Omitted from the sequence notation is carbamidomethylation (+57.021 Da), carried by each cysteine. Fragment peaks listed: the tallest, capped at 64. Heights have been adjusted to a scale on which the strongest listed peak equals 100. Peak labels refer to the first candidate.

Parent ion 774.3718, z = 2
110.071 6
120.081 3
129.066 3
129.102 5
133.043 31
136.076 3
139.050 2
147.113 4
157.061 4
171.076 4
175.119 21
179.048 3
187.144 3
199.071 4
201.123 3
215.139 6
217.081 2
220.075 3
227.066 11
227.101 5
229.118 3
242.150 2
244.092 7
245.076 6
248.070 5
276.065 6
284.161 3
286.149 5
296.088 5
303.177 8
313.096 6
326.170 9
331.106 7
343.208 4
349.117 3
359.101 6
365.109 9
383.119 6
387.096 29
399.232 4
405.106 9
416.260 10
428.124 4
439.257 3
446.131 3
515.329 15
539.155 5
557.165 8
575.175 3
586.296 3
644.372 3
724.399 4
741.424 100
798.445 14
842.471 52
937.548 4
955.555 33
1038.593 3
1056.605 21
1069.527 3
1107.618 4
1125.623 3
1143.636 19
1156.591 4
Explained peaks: Imm-C(cam) (133.043); y1 (175.119); int TL-CO (187.144); int EV-CO (201.123); int TL (215.139); a2 (217.081); int CS-CO (220.075); b2-H2O (227.066); int PE (227.101); int EV (229.118); int IQ (242.150); b2 (245.076); int CS (248.070); int DC (276.065); y2-NH3 (286.149); y2 (303.177); int PEV (326.170); int CST-H2O (331.106); int CST (349.117); b3-H2O (387.096); y3-NH3 (399.232); b3 (405.106); y3 (416.260); int PEVI (439.257); y4 (515.329); b5-H2O (575.175); y5 (644.372); y6-NH3 (724.399); y6 (741.424); y7 (842.471); y8-H2O (937.548); y8 (955.555); y9-H2O (1038.593); y9 (1056.605); y10-H2O (1125.623); y10 (1143.636)
Best match: EDCSTLTPEVIQR (prob. 99%)
Elemental formula: C63H106N18O25S | Mass error: -0.4 ppm | Matched intensity: 77% | Bond coverage: 11 of 12 | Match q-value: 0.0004 | Observed mass: 1546.729 Da | Stretches of unproven order: E1-D2

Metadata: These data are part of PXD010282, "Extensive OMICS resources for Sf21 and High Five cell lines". The study's record names Spodoptera frugiperda and Trichoplusia ni. Sample conditions: strain: Sf21; material: cells; extract: tryptic peptides, high pH reversed-phase prefractionated; method: MaxQuant Andromeda peak list, HCD FTMS. Enzyme used for proteolysis: trypsin. Fragments with a clear isotope pattern were recalculated as singly charged ions.